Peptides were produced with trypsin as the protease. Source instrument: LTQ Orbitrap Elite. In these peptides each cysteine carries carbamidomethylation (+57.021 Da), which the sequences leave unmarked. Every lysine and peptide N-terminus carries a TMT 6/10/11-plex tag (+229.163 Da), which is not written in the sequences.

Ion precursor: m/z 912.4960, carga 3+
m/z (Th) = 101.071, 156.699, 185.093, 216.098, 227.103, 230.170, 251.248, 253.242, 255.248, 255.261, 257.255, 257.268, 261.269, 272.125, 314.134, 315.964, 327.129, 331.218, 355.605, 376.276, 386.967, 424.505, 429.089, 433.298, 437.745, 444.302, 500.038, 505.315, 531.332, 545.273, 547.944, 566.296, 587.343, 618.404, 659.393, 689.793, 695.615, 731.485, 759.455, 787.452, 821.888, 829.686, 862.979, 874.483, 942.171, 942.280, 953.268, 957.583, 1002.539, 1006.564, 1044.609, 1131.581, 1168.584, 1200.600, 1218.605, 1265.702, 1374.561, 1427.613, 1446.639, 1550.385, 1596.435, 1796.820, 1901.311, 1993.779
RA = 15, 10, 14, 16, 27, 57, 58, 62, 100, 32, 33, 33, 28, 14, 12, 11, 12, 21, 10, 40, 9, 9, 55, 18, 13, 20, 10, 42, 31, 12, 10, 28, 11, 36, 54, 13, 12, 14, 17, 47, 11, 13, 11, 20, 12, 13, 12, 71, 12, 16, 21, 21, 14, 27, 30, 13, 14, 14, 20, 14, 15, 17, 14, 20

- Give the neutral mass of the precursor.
  The expression (m/z − 1.00728) × 3 evaluates to 2734.466 Da.

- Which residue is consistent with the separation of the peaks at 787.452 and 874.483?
  gap=87.031; residue=serine (S); residue mass=87.032

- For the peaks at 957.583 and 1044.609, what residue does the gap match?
  gap=87.026; residue=serine (S); residue mass=87.032

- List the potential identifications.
  TLSQQSQESISTTASPEILEK
ID confidence: secure, 99%

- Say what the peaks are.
  376.28  y1
505.32  y2
618.40  y3
731.49  y4
957.58  y6
1044.61  y7
331.22  b1
444.30  b2
531.33  b3
659.39  b4
787.45  b5
874.48  b6
1002.54  b7
1131.58  b8
1218.61  b9
1200.60  b9-H2O
759.46  a5
314.13  internal SPE
101.07  Q immonium
230.17  whole tag

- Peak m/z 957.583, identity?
  Ion: y6. m/z: 957.583. Corresponds to the last 6 residues (PEILEK), charge 1+.